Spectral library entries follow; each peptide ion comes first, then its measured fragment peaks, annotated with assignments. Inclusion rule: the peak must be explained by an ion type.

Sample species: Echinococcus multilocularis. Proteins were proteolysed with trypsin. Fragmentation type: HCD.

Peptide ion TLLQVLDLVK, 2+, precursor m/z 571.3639
	84.045 4 (Imm-Q-NH3)
	84.082 3 (Imm-K-NH3)
	86.097 42 (Imm-L/I)
	101.071 11 (Imm-Q)
	129.102 4 (y1-H2O)
	130.087 4 (y1-NH3)
	147.113 10 (y1)
	185.165 3 (internal VL-CO)
	187.144 100 (a2)
	197.128 1 (b2-H2O)
	199.180 3 (internal LL-CO)
	200.139 2 (internal QV-CO)
	201.123 2 (internal LD-CO)
	213.160 2 (internal VL)
	215.139 39 (b2)
	227.175 2 (internal LL)
	228.135 3 (internal QV)
	229.118 5 (internal LD)
	242.150 16 (internal LQ)
	246.182 6 (y2)
	310.211 2 (b3-H2O)
	328.186 7 (internal VLD)
	328.225 2 (b3)
	341.219 6 (internal LQV)
	342.200 5 (internal LDL)
	355.234 2 (internal LLQ)
	359.266 7 (y3)
	398.749 2 (y7-H2O²⁺)
	441.271 7 (internal VLDL)
	474.291 7 (y4)
	587.376 10 (y5)
	686.445 15 (y6)
	796.492 3 (y7-H2O)
	797.478 10 (y7-NH3)
	814.502 9 (y7)
	927.588 13 (y8)
Confidence in the match: 0.99

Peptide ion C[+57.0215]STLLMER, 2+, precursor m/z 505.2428
	74.061 9 (Imm-T)
	84.045 12 (Imm-E-H2O)
	86.097 100 (Imm-L/I)
	102.055 11 (Imm-E)
	104.053 16 (Imm-M)
	112.087 4 (Imm-R-NH3)
	133.043 37 (a1)
	158.093 5 (y1-NH3)
	175.119 52 (y1)
	220.075 30 (a2)
	230.060 8 (b2-H2O)
	248.070 14 (b2)
	287.135 6 (y2-NH3)
	304.161 8 (y2)
	331.107 21 (b3-H2O)
	349.117 11 (b3)
	418.175 5 (y3-NH3)
	435.202 28 (y3)
	548.287 42 (y4)
	661.369 25 (y5)
	762.422 29 (y6)
	849.453 10 (y7)
Confidence in the match: 0.99

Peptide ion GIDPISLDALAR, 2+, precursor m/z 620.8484
	86.097 50 (Imm-L/I)
	143.118 65 (a2)
	171.113 29 (b2)
	173.129 2 (internal IS-CO)
	175.119 15 (y1)
	183.149 51 (internal PI-CO)
	185.092 9 (internal DP-CO)
	201.123 5 (internal IS)
	211.144 16 (internal PI)
	213.087 11 (internal DP)
	229.118 3 (internal ID)
	246.155 3 (y2)
	268.129 2 (b3-H2O)
	280.165 3 (internal PIS-H2O)
	286.139 10 (b3)
	298.176 9 (internal PIS)
	300.155 3 (internal LDA)
	326.172 4 (internal IDP)
	359.242 3 (y3)
	383.193 4 (b4)
	413.203 2 (internal DPIS)
	430.277 29 (y4)
	469.276 4 (y9-H2O²⁺)
	478.282 12 (y9²⁺)
	526.287 3 (internal PISLD)
	545.303 21 (y5)
	658.388 18 (y6)
	745.420 100 (y7)
	858.503 21 (y8)
	955.558 41 (y9)
	1070.576 8 (y10)
Confidence in the match: 0.99